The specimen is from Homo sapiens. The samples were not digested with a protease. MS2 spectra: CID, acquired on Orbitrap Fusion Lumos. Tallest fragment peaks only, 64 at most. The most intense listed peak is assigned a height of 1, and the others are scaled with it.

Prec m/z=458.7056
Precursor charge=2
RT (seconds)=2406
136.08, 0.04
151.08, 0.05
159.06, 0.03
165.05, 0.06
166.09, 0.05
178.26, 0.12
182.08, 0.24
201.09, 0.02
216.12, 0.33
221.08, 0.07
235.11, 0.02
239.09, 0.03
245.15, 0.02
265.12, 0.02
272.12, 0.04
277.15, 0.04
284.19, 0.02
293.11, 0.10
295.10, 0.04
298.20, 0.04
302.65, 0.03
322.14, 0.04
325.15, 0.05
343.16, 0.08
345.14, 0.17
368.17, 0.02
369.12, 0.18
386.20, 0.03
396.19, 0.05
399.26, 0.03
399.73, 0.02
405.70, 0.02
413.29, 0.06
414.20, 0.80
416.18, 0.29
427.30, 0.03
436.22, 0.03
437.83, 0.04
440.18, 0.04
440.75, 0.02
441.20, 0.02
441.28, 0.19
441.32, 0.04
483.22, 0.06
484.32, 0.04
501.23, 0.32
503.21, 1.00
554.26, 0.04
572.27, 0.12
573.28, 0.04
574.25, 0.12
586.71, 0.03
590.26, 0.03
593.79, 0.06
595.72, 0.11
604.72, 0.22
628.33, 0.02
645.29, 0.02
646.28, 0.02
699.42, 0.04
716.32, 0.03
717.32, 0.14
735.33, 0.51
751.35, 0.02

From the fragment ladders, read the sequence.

A neutral mass of 915.397 Da follows from the precursor at m/z 458.7056 with charge 2+.

Stepping through the y ions from the C-terminus, beginning from water plus a proton (19.018):
y1 182.08: +163.06 = Y
y2 345.14: +163.06 = Y
y3 416.18: +71.04 = A
y4 503.21: +87.03 = S
y5 574.25: +71.04 = A
y6 645.29: +71.04 = A
y7 716.32: +71.03 = A
What is left from the last y ion to MH+: 200.08 = a gap, perhaps A + E

b ions in order from the N-terminus, measured from a proton (1.007):
b2 201.09: +200.08 = a gap, perhaps A + E
b3 272.12: +71.03 = A
b4 343.16: +71.04 = A
b5 414.20: +71.04 = A
b6 501.23: +87.03 = S
b7 572.27: +71.04 = A
b8 735.33: +163.06 = Y
Step from the last b ion to MH+ less water: 163.06 = Y

These singly charged ions give only part of the sequence: [gap 200.08]AAASAYY.

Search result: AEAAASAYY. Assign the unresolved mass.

AE weighs 200.080, for the gap of 200.08.
Peptide mass: 915.397 Da (calculated).

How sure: very strong, 99%
Annotation:
* 182.08 = y1
* 345.14 = y2
* 416.18 = y3
* 503.21 = y4
* 574.25 = y5
* 645.29 = y6
* 716.32 = y7
* 201.09 = b2
* 272.12 = b3
* 343.16 = b4
* 414.20 = b5
* 501.23 = b6
* 572.27 = b7
* 735.33 = b8
* 325.15 = b4-H2O
* 396.19 = b5-H2O
* 483.22 = b6-H2O
* 554.26 = b7-H2O
* 717.32 = b8-H2O
* 386.20 = a5
* 235.11 = int. AY
* 322.14 = int. SAY
* 136.08 = imm(Y)